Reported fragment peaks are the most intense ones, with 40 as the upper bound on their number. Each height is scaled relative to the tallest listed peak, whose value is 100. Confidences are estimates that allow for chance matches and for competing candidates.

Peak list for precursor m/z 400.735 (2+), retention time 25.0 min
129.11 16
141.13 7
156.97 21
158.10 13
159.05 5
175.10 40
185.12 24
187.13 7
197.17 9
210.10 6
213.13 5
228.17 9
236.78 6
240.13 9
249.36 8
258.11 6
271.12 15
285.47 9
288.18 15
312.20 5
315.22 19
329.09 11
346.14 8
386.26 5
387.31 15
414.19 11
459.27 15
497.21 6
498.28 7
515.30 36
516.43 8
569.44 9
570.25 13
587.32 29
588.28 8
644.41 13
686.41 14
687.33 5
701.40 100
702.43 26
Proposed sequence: VGEQVIR
P(correct): 99%
Also possible: n/a
Modifications: none
Elemental formula: C34H61N11O11
Monoisotopic mass: 799.4552 Da
Matched intensity: 52%
Bonds covered: 6 of 6
Taxon: Mycolicibacterium smegmatis
Neutral mass: 799.455 Da
Order not fixed by the main ion series: none
Fragment matches: 129.11: a2 | 175.10: y1 | 271.12: y2-NH3 | 288.18: y2 | 386.26: a4 | 387.31: y3 | 414.19: b4 | 498.28: y4-NH3 | 515.30: y4 | 516.43: y4 isotope | 644.41: y5 | 701.40: y6 | 702.43: y6 isotope

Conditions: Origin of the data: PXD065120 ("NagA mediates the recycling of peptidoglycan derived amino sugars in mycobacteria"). In terms of species, the sample is from Mycolicibacterium smegmatis. Recorded for this sample: material: whole cells; medium: Middlebrook 7H9; time: mid-exponential phase (OD600 0.8); genotype: nagA deletion mutant. Enzymatic digestion was performed using trypsin. Measured on Orbitrap Fusion. Fragment tolerance: 0.5 m/z.